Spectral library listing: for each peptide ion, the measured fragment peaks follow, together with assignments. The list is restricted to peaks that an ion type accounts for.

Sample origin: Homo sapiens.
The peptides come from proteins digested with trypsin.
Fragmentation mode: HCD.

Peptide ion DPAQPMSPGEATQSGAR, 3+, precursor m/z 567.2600
175.119 0.60 = y1+
213.087 0.40 = b2+
216.098 0.43 = internal SGA
266.113 0.22 = b3-H2O+
284.124 0.95 = b3+
297.154 0.29 = internal PAQ
301.150 0.34 = internal ATQ
303.178 0.24 = y3+
316.132 0.23 = internal PMS
390.209 0.80 = y4+
412.181 0.94 = b4+
478.232 0.74 = y10-H2O++
487.238 0.32 = y10++
501.244 0.24 = y5-NH3+
518.270 0.80 = y5+
619.313 1.00 = y6+
690.351 0.91 = y7+
727.306 0.45 = b7+
858.403 0.23 = y9-H2O+
876.414 0.52 = y9+
955.459 0.24 = y10-H2O+
Est. probability: 99%

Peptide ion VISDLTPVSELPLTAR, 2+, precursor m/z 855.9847
169.134 0.05 = internal PV-CO
173.129 0.06 = internal IS-CO
175.119 0.16 = y1+
183.113 0.03 = internal IS-H2O
183.149 0.06 = internal LP-CO
185.165 0.21 = a2+
197.129 0.06 = internal PV
201.123 0.08 = internal IS
211.144 0.06 = internal LP
213.160 0.15 = b2+
215.139 0.06 = internal LT
243.134 0.02 = internal EL
268.166 0.07 = internal LTA-H2O
286.176 0.03 = internal LTA
298.140 0.02 = internal ISD-H2O
316.151 0.13 = internal ISD
397.208 0.03 = b4-H2O+
415.220 0.16 = b4+
417.200 0.09 = internal SDLT
429.235 0.03 = internal ISDL
528.305 0.02 = b5+
541.815 0.06 = y10++
557.341 0.13 = y5+
611.340 0.05 = b6-H2O+
629.351 0.06 = b6+
670.424 0.06 = y6+
799.464 0.02 = y7+
886.500 0.11 = y8+
985.571 0.02 = y9+
1082.621 1.00 = y10+
1183.675 0.23 = y11+
1498.819 0.08 = y14+
Est. probability: 99%

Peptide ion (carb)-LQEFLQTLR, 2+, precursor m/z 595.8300
120.081 0.25 = immonium F
129.102 0.27 = a1+
157.097 0.19 = b1+
158.092 0.04 = y1-NH3+
175.119 0.30 = y1+
187.144 0.03 = internal TL-CO
197.128 0.07 = internal TL-H2O
212.103 0.06 = internal QT-H2O
215.140 0.04 = internal TL
230.113 0.08 = internal QT
233.164 0.05 = internal FL-CO
240.097 0.09 = internal QE-H2O
242.149 0.31 = internal LQ
249.122 0.04 = internal EF-CO
257.160 0.03 = a2+
258.108 0.21 = internal QE
261.158 0.03 = internal FL
268.129 0.09 = b2-NH3+
271.175 0.04 = y2-NH3+
277.117 0.03 = internal EF
285.155 0.20 = b2+
288.202 0.12 = y2+
325.186 0.04 = internal LQT-H2O
343.197 0.03 = internal LQT
389.251 0.27 = y3+
397.170 0.07 = b3-NH3+
405.174 0.05 = internal QEF
414.197 0.20 = b3+
499.297 0.07 = y4-H2O+
500.283 0.12 = y4-NH3+
508.779 0.27 = y8-H2O++
517.308 0.51 = y4+
561.265 0.03 = b4+
613.367 0.04 = y5-NH3+
630.392 0.54 = y5+
760.435 0.04 = y6-NH3+
777.460 0.81 = y6+
888.493 0.10 = y7-H2O+
906.502 1.00 = y7+
1017.538 0.18 = y8-NH3+
1034.560 0.18 = y8+
Est. probability: 99%

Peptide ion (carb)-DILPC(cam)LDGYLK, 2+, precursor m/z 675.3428
129.102 0.07 = y1-H2O+
130.086 0.08 = y1-NH3+
136.076 0.03 = immonium Y
147.113 0.13 = y1+
159.040 0.06 = b1+
230.096 0.08 = internal PC(cam)-CO
244.130 0.14 = a2+
258.091 0.29 = internal PC(cam)
260.197 0.08 = y2+
272.124 0.63 = b2+
286.140 0.03 = internal LDG
336.120 0.06 = internal DGY
371.174 0.15 = internal LPC(cam)
385.210 0.04 = b3+
389.150 0.05 = internal C(cam)LD
423.261 0.04 = y3+
449.206 0.04 = internal LDGY
480.282 0.25 = y4+
483.241 0.22 = y8++
486.202 0.21 = internal PC(cam)LD
543.224 0.06 = internal PC(cam)LDG
595.306 0.09 = y5+
706.286 0.18 = internal PC(cam)LDGY
708.393 0.15 = y6+
868.425 0.26 = y7+
947.472 0.05 = y8-H2O+
965.477 1.00 = y8+
1078.570 0.08 = y9+
Est. probability: 99%